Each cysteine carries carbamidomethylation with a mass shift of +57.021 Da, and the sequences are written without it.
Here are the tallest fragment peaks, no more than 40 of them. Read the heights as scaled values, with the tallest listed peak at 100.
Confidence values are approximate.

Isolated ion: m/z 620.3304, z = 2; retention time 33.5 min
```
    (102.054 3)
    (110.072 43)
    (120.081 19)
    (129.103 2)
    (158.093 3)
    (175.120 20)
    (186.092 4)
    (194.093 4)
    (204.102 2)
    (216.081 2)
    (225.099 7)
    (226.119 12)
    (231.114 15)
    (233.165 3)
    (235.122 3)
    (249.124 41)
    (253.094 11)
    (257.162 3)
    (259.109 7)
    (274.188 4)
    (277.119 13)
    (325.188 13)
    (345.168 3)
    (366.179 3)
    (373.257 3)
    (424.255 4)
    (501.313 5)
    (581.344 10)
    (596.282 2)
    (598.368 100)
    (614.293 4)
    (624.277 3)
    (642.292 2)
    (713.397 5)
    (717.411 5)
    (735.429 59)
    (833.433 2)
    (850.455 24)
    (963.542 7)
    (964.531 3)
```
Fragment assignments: 102.054 is a1; 110.072 is immonium H; 120.081 is immonium F; 158.093 is y1-17; 175.120 is y1; 225.099 is internal DH-28; 226.119 is internal PQ; 235.122 is internal HP; 249.124 is a2; 253.094 is internal DH; 257.162 is y2-17; 259.109 is b2-18; 274.188 is y2; 277.119 is b2; 325.188 is internal PQV; 366.179 is internal IDH; 373.257 is y3; 424.255 is internal PQVV; 501.313 is y4; 581.344 is y5-17; 598.368 is y5; 614.293 is a5; 624.277 is b5-18; 642.292 is b5; 735.429 is y6; 833.433 is y7-17; 850.455 is y7; 963.542 is y8
Likeliest peptide: EFIDHPQVVR - almost certain, 99%
Chemical formula: C56H86N16O16
Monoisotopic mass: 1238.6408 Da
Mass error: +4.4 ppm
Explained intensity: 90%
Backbone bonds with an ion: 8 of 9
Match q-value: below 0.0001
Protein: Fructose-bisphosphate aldolase class 1 (fda, A0AA87NQC8)
Precursor neutral mass: 1238.646 Da
Stretches of unproven order: E1-F2

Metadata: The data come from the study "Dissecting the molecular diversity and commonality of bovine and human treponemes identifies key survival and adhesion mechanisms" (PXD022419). Experimental condition: material: cell pellet. Proteins were subjected to digestion with trypsin. Measurements were performed with Q Exactive as the instrument.